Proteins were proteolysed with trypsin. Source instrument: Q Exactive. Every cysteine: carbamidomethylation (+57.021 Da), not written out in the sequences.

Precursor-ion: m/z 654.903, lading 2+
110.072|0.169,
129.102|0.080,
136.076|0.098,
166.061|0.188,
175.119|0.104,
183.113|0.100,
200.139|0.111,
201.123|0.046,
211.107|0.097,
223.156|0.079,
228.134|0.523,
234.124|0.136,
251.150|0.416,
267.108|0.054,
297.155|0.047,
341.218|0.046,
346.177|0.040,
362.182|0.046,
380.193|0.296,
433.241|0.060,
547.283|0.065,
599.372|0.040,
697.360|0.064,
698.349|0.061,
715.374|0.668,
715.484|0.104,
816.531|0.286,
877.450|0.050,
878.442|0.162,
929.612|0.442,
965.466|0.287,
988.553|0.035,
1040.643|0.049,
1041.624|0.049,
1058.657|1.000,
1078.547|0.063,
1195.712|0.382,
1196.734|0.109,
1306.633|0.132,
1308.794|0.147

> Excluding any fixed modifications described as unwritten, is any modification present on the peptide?
Negative.

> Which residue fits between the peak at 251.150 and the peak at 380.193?
The spacing of 129.043 matches glutamate (E), whose residue mass is 129.043.

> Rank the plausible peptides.
IHELTSLIVKR
Confidence: 99%

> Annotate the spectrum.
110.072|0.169 [immonium H],
129.102|0.080 [?],
136.076|0.098 [?],
166.061|0.188 [?],
175.119|0.104 [y1+],
183.113|0.100 [internal-SL-H2O],
200.139|0.111 [?],
201.123|0.046 [internal-SL],
211.107|0.097 [?],
223.156|0.079 [a2+],
228.134|0.523 [?],
234.124|0.136 [?],
251.150|0.416 [b2+],
267.108|0.054 [internal-HE],
297.155|0.047 [?],
341.218|0.046 [?],
346.177|0.040 [?],
362.182|0.046 [b3-H2O+],
380.193|0.296 [b3+],
433.241|0.060 [?],
547.283|0.065 [?],
599.372|0.040 [?],
697.360|0.064 [?],
698.349|0.061 [?],
715.374|0.668 [?],
715.484|0.104 [y6+],
816.531|0.286 [y7+],
877.450|0.050 [?],
878.442|0.162 [?],
929.612|0.442 [y8+],
965.466|0.287 [?],
988.553|0.035 [?],
1040.643|0.049 [y9-H2O+],
1041.624|0.049 [y9-NH3+],
1058.657|1.000 [y9+],
1078.547|0.063 [?],
1195.712|0.382 [y10+],
1196.734|0.109 [?],
1306.633|0.132 [?],
1308.794|0.147 [precursor+]
Likely co-fragmented peptide: LNISYPANGTQK [z=2] - b2+ 228.134, b3+ 341.218, y4+ 433.241, y5+ 547.283, y7+ 715.374, y8+ 878.442, y9+ 965.466, y10+ 1078.547